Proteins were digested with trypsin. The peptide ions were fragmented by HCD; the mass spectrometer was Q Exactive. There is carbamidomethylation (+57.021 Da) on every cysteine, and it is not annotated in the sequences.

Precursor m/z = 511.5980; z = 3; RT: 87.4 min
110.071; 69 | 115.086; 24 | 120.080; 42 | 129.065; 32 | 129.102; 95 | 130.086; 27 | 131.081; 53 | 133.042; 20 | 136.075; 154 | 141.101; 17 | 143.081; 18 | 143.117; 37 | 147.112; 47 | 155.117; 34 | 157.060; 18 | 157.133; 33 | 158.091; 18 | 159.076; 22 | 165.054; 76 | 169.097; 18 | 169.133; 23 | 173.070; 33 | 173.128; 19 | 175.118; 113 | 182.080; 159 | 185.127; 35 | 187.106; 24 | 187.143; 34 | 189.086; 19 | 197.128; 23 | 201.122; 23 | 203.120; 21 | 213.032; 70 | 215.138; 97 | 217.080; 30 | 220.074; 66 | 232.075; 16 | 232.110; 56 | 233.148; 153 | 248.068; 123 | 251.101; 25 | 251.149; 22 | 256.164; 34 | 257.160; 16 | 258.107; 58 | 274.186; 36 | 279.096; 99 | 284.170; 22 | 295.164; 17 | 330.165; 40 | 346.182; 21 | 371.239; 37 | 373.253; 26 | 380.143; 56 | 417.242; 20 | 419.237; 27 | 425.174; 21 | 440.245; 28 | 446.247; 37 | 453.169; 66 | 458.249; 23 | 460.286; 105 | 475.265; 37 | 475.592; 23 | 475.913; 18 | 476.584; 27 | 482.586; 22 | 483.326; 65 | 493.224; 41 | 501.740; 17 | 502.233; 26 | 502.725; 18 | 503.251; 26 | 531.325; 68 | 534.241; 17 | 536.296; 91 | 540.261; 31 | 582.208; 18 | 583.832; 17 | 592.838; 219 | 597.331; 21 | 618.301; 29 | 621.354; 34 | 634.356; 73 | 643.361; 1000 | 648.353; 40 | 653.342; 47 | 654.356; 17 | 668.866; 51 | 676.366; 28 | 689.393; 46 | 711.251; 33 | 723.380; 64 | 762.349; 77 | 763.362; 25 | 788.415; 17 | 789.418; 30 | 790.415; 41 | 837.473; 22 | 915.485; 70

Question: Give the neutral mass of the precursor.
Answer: Mass (neutral) 1531.772 Da, computed as (m/z − 1.00728) × 3.

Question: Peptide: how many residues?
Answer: A total of 14 residues.

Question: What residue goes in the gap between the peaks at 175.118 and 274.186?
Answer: gap=99.068; residue=valine (V); residue mass=99.068

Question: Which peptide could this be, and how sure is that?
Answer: SCTLRPEGTASVVR
ID confidence: 0.99

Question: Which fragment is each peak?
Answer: [(131.081, "int GT-CO"), (133.042, "immonium C(cam)"), (158.091, "y1-NH3"), (159.076, "int GT"), (169.097, "int SV-H2O"), (175.118, "y1"), (187.106, "int SV"), (187.143, "int TL-CO"), (197.128, "int TL-H2O"), (215.138, "int TL"), (220.074, "a2"), (248.068, "b2"), (257.160, "y2-NH3"), (274.186, "y2"), (371.239, "int TLR"), (373.253, "y3"), (458.249, "y9(2+)"), (460.286, "y4"), (482.586, "y13(3+)"), (493.224, "b9-NH3(2+)"), (501.740, "b9(2+)"), (531.325, "y5"), (536.296, "y10(2+)"), (583.832, "y11-H2O(2+)"), (592.838, "y11(2+)"), (618.301, "b5"), (634.356, "y12-H2O(2+)"), (643.361, "y12(2+)"), (689.393, "y7"), (723.380, "y13(2+)"), (915.485, "y9")]